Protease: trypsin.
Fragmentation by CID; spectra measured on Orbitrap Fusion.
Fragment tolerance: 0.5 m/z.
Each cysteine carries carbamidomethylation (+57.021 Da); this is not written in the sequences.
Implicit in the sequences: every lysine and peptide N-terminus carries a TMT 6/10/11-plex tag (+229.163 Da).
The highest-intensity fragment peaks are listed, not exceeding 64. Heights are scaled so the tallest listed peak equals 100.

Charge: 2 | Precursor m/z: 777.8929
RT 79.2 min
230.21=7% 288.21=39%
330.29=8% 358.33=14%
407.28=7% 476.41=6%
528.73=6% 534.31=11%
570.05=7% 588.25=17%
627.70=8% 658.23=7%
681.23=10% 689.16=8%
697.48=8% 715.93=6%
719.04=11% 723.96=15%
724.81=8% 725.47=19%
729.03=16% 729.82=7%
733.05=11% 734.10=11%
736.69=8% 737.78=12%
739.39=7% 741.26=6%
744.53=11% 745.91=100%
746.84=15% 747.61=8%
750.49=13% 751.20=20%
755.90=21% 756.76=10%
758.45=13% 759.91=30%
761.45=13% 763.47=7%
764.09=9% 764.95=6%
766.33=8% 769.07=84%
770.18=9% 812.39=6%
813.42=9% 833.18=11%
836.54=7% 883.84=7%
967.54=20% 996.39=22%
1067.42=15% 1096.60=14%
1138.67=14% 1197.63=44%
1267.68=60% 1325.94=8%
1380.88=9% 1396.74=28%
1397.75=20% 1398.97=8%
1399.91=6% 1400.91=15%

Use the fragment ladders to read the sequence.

Precursor neutral mass is 1553.771 Da (m/z 777.8929, charge state 2+).

Beginning at water plus a proton (19.018), read the y ions from the C-terminus:
y2 288.21: +269.19 = possibly L/I + R
y? 836.54: +548.33 = a gap of unknown composition
y? 967.54: +131.00 = M
y? 1096.60: +129.06 = E
y? 1197.63: +101.03 = T
Subtract the last y ion from the whole peptide (MH+): 357.15 = Q with the terminal +229.16

b series (read from the N-terminus; start 1.007, a proton):
b1 358.33: +357.32 = Q with the terminal +229.16
b3 588.25: +229.92 = possibly D + D, or E + T, or M + V
b? 996.39: +408.14 = a gap of unknown composition
b? 1067.42: +71.03 = A
b? 1138.67: +71.25 = A
b? 1267.68: +129.01 = E
b? 1380.88: +113.20 = L/I
MH+ minus water minus the last b ion: 155.89 = R

b 996.39 plus y 836.54 differs from the neutral mass plus two protons by 277.14 = possibly N + Y

That gives QTEM[gap 277.14]AAELR; these steps do not settle the rest. Each L may be isoleucine.

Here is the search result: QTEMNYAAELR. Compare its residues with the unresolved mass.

277.14 Da is NY, whose residues add up to 277.106.
Its calculated mass is 1553.771 Da, and the precursor gives 1553.771.

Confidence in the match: 0.99
Identified fragments: 288.21 [y2], 836.54 [y7], 967.54 [y8], 1096.60 [y9], 1197.63 [y10], 358.33 [b1], 588.25 [b3], 996.39 [b6], 1067.42 [b7], 1138.67 [b8], 1267.68 [b9], 1380.88 [b10], 330.29 [a1], 769.07 [precursor-H2O²⁺]